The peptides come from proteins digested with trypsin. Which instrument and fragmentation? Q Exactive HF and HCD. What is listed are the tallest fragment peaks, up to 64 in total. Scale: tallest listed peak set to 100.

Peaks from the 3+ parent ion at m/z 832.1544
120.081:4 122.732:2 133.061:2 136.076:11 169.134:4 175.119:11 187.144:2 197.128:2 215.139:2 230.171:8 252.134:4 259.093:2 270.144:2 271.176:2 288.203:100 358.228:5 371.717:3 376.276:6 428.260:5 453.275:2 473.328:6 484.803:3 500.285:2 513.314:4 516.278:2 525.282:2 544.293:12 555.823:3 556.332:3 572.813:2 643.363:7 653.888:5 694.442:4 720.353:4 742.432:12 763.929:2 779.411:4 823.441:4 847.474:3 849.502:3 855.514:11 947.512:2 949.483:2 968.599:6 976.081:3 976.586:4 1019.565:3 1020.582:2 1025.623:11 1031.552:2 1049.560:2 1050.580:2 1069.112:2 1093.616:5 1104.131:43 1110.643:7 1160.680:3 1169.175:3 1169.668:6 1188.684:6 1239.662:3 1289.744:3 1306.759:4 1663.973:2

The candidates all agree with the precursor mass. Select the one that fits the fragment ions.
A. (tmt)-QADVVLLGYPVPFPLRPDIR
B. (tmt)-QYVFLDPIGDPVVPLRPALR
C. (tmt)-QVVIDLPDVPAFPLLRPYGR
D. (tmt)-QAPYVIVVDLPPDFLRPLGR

The answer is A.

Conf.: high
Ion assignments:
ion	m/z
y2	288.203
b18 2+	1104.131
b5	742.432
b3	544.293
y1	175.119
b6	855.514
b8	1025.623
imm(Y)	136.076
tag ion	230.171
b4	643.363
y9	1110.643
b7	968.599
b9	1188.684
b1	358.228
y11 2+	653.888
y9-NH3	1093.616
y17 2+ isotope	976.586
internal-PV-CO	169.134
y11	1306.759
imm(F)	120.081
y9 2+	555.823
y17 2+	976.081
y7-NH3	849.502
y11-NH3	1289.744
y19 2+	1069.112
internal-PV	197.128
y2-NH3	271.176
y13 2+	763.929
y4	500.285